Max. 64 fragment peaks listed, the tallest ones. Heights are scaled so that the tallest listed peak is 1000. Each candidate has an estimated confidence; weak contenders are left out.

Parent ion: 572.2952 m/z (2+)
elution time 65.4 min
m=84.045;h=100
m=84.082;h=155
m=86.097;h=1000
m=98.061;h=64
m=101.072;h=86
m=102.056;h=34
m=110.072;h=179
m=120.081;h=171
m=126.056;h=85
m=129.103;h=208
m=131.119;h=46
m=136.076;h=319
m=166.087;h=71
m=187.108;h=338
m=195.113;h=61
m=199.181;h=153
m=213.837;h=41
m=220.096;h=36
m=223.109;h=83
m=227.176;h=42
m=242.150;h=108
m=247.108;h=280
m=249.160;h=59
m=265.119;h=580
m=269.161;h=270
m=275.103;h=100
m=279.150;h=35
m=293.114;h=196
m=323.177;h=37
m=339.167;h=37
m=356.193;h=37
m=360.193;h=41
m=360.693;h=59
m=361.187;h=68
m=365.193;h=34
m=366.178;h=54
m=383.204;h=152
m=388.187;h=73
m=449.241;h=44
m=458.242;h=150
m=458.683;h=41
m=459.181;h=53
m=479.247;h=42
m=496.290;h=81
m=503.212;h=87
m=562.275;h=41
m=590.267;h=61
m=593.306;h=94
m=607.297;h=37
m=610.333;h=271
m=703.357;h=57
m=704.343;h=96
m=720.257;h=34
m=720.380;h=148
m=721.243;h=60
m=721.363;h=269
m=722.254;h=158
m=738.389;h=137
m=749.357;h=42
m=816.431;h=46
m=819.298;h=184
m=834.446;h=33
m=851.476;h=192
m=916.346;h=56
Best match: EYLQNLNHI
Certainty: 99%
PTMs: none
Formula: C51H78N14O16
Calculated monoisotopic mass: 1142.5720 Da
Backbone bonds with an ion: 6 of 8
Source protein: Cytoplasmic dynein 2 heavy chain 1 (DYNC2H1, Q8NCM8)
Location: 1337-1345
Observed mass: 1142.576 Da
Residues whose order the peaks leave open: E1-Y2, H8-I9
Marked peaks:
m=84.045;h=100 = imm. E-H2O
m=84.082;h=155 = n/a
m=86.097;h=1000 = imm. L/I
m=98.061;h=64 = n/a
m=101.072;h=86 = imm. Q
m=102.056;h=34 = a1+
m=110.072;h=179 = imm. H
m=120.081;h=171 = n/a
m=126.056;h=85 = n/a
m=129.103;h=208 = n/a
m=131.119;h=46 = n/a
m=136.076;h=319 = imm. Y
m=166.087;h=71 = n/a
m=187.108;h=338 = n/a
m=195.113;h=61 = n/a
m=199.181;h=153 = n/a
m=213.837;h=41 = n/a
m=220.096;h=36 = n/a
m=223.109;h=83 = n/a
m=227.176;h=42 = n/a
m=242.150;h=108 = int(LQ)
m=247.108;h=280 = n/a
m=249.160;h=59 = n/a
m=265.119;h=580 = a2+
m=269.161;h=270 = y2+
m=275.103;h=100 = b2-H2O+
m=279.150;h=35 = n/a
m=293.114;h=196 = b2+
m=323.177;h=37 = n/a
m=339.167;h=37 = n/a
m=356.193;h=37 = int(LQN)
m=360.193;h=41 = n/a
m=360.693;h=59 = n/a
m=361.187;h=68 = y6-NH3++
m=365.193;h=34 = y3-H2O+
m=366.178;h=54 = y3-NH3+
m=383.204;h=152 = y3+
m=388.187;h=73 = b3-H2O+
m=449.241;h=44 = n/a
m=458.242;h=150 = n/a
m=458.683;h=41 = n/a
m=459.181;h=53 = n/a
m=479.247;h=42 = n/a
m=496.290;h=81 = y4+
m=503.212;h=87 = n/a
m=562.275;h=41 = n/a
m=590.267;h=61 = n/a
m=593.306;h=94 = y5-NH3+
m=607.297;h=37 = n/a
m=610.333;h=271 = y5+
m=703.357;h=57 = n/a
m=704.343;h=96 = n/a
m=720.257;h=34 = n/a
m=720.380;h=148 = n/a
m=721.243;h=60 = n/a
m=721.363;h=269 = y6-NH3+
m=722.254;h=158 = n/a
m=738.389;h=137 = y6+
m=749.357;h=42 = n/a
m=816.431;h=46 = n/a
m=819.298;h=184 = n/a
m=834.446;h=33 = y7-NH3+
m=851.476;h=192 = y7+
m=916.346;h=56 = n/a

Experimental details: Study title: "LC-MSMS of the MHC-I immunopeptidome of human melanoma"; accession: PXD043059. Sample organism: Homo sapiens. Peptides analyzed as is, no protease digest. Spectrometer: orbitrap.